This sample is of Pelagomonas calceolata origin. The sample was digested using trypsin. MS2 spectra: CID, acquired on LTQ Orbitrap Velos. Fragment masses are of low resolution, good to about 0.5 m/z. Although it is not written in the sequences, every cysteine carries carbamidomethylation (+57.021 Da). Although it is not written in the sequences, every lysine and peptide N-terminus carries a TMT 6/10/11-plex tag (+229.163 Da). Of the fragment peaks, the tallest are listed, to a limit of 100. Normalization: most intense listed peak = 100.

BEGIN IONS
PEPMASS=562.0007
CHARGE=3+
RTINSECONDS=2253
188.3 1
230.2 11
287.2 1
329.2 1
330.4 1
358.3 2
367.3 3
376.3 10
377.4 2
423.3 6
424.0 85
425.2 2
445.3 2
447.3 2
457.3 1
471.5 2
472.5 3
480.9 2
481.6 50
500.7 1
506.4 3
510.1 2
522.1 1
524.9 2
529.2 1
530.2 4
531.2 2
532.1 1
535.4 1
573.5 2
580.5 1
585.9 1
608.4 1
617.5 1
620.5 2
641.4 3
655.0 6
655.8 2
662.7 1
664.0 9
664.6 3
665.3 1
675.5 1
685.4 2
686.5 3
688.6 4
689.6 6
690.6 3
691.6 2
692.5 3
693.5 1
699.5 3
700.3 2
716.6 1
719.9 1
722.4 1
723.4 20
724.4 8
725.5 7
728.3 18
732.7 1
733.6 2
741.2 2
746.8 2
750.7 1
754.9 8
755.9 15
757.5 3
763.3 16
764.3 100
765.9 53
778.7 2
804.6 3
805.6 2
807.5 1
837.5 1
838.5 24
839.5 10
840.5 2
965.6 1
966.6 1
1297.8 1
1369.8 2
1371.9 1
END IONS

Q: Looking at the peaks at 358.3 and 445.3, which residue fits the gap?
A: A gap of 87.0 fits serine (S), residue mass 87.0.

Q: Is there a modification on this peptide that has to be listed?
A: No.

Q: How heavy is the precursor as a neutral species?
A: Evaluating 3 × (m/z − 1.00728) gives 1682.980 Da.

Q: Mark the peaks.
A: 376.3 -> y1, 733.6 -> y2, 367.3 -> y2^2+, 424.0 -> y3^2+, 481.6 -> y4^2+, 664.0 -> y7^2+, 699.5 -> y8^2+, 358.3 -> b2, 445.3 -> b3, 723.4 -> b5, 838.5 -> b6, 472.5 -> y4-18^2+, 377.4 -> y1 iso1, 724.4 -> b5 iso1, 839.5 -> b6 iso1

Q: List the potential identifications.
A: GASYDDIKK
Confidence in the match: firm

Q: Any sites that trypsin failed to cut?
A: 1; cleavage was missed after K8.

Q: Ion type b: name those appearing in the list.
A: b2, b3, b5 and b6.

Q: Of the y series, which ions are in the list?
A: y1, y2, y3, y4, y7 and y8.